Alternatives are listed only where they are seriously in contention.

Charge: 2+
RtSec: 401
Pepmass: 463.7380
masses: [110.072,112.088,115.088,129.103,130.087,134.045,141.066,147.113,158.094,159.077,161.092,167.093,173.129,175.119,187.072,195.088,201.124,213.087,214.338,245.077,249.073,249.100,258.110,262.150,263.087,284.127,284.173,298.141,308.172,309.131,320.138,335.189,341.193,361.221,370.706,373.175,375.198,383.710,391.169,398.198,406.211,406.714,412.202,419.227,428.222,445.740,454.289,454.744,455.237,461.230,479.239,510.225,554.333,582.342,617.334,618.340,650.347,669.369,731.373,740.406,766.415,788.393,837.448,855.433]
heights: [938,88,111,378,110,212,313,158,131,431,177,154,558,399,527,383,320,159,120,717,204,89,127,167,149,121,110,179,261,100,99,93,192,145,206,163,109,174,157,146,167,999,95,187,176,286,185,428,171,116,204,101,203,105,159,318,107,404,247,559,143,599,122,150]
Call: ADASQLGHK - 0.99
Explained intensity: 32%
Source protein: Talin-1 isoform X1 (tln1, A0A8M2B1K5)
Protein positions: 1740-1748
Measured neutral mass: 925.461 Da
Fragment annotation: 110.072 [imm(H)]; 129.103 [y(1)-H2O]; 130.087 [y(1)-NH3]; 147.113 [y(1)]; 159.077 [a(2)]; 187.072 [b(2)]; 258.110 [b(3)]; 284.173 [y(2)]; 308.172 [int LGH]; 335.189 [y(6)^2]; 341.193 [y(3)]; 370.706 [y(7)^2]; 428.222 [y(8)^2]; 582.342 [y(5)]; 669.369 [y(6)]; 740.406 [y(7)]; 855.433 [y(8)]

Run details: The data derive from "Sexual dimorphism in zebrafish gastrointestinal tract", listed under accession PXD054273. organism=Danio rerio. Sample details: material: gastrointestinal tract. Digestion of the proteins employed trypsin. Note that the data were acquired on Q Exactive HF with HCD fragmentation.